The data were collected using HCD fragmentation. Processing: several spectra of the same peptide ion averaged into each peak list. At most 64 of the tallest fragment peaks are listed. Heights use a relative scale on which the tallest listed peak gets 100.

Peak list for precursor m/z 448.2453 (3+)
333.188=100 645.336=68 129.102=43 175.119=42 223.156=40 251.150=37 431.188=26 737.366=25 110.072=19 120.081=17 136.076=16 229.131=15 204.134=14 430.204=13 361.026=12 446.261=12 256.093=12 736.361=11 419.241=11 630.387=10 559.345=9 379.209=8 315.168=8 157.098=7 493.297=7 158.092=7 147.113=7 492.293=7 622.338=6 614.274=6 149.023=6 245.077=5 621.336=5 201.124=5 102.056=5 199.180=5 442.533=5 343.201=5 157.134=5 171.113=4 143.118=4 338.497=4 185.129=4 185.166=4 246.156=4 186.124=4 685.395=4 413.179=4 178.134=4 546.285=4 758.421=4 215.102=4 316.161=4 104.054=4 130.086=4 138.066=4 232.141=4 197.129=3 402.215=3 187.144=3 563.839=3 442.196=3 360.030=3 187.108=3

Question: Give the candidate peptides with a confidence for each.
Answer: LGAEGGEVAIIEGK [0.99]

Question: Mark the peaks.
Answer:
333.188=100 [?] 645.336=68 [?] 129.102=43 [y1-H2O] 175.119=42 [?] 223.156=40 [?] 251.150=37 [?] 431.188=26 [?] 737.366=25 [?] 110.072=19 [?] 120.081=17 [?] 136.076=16 [?] 229.131=15 [?] 204.134=14 [y2] 430.204=13 [?] 361.026=12 [?] 446.261=12 [y4] 256.093=12 [?] 736.361=11 [?] 419.241=11 [?] 630.387=10 [y6] 559.345=9 [y5] 379.209=8 [?] 315.168=8 [y3-H2O] 157.098=7 [?] 493.297=7 [?] 158.092=7 [?] 147.113=7 [y1] 492.293=7 [?] 622.338=6 [?] 614.274=6 [b7] 149.023=6 [?] 245.077=5 [?] 621.336=5 [?] 201.124=5 [?] 102.056=5 [immonium E] 199.180=5 [?] 442.533=5 [?] 343.201=5 [?] 157.134=5 [?] 171.113=4 [b2] 143.118=4 [a2] 338.497=4 [?] 185.129=4 [?] 185.166=4 [?] 246.156=4 [?] 186.124=4 [y2-H2O] 685.395=4 [?] 413.179=4 [?] 178.134=4 [?] 546.285=4 [?] 758.421=4 [?] 215.102=4 [?] 316.161=4 [?] 104.054=4 [?] 130.086=4 [y1-NH3] 138.066=4 [?] 232.141=4 [?] 197.129=3 [?] 402.215=3 [?] 187.144=3 [?] 563.839=3 [?] 442.196=3 [?] 360.030=3 [?] 187.108=3 [y2-NH3]

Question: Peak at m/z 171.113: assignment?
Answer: The signal at m/z 171.113 corresponds to b2, namely the first 2 residues (LG), charge 1+.

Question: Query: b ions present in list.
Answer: b2 and b7.